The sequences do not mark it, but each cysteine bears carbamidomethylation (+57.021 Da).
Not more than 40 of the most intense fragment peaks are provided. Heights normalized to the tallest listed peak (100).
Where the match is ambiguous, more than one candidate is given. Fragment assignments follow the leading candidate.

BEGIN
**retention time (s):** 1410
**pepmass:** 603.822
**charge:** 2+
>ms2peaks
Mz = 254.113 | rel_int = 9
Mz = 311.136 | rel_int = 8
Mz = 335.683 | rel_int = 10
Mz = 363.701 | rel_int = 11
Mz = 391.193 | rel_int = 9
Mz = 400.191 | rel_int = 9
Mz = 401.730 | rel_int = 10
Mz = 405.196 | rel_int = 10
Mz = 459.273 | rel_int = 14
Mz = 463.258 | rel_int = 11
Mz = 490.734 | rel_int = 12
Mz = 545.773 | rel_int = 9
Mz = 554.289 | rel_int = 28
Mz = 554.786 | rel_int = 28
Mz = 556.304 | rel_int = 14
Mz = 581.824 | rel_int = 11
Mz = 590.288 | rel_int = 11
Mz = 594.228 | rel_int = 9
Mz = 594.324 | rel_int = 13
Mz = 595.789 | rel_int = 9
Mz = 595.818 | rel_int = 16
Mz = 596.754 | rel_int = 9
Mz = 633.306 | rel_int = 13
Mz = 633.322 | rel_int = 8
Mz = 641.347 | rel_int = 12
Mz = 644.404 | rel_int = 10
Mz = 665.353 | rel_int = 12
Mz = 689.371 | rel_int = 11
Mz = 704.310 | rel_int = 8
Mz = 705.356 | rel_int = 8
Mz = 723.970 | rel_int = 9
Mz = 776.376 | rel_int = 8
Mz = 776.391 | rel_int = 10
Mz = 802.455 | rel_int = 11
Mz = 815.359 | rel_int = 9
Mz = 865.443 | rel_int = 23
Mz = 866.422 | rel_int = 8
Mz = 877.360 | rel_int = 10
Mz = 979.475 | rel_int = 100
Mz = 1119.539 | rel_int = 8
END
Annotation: y(3) +EEK = 405.20; y(5) +FI = 665.35; y(7) +EA = 865.44; y(8) +N = 979.48; y(9)++ +K = 554.29; b(6) = 689.37; b(7) +I = 802.46; b(7)++ = 401.73; y(9)-NH3++ = 545.77; y(9)++ iso1 = 554.79
Interpretation: VKNEAFIEEK (firm)
Mods: none | Elemental formula: C54H87N13O18 | Calculated monoisotopic mass: 1205.6292 Da | Explained intensity: 44% | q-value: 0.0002 | Taxon: Candidatus Lokiarchaeum | Measured neutral mass: 1205.629 Da

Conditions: The specimen is from Candidatus Lokiarchaeum ossiferum. Experimental condition: material: formaldehyde-crosslinked cell lysate; treatment: anti-Lokiactin antibody pull-down; extract: immunoprecipitation, on-bead digest. The digestion used trypsin. Instrument: timsTOF HT.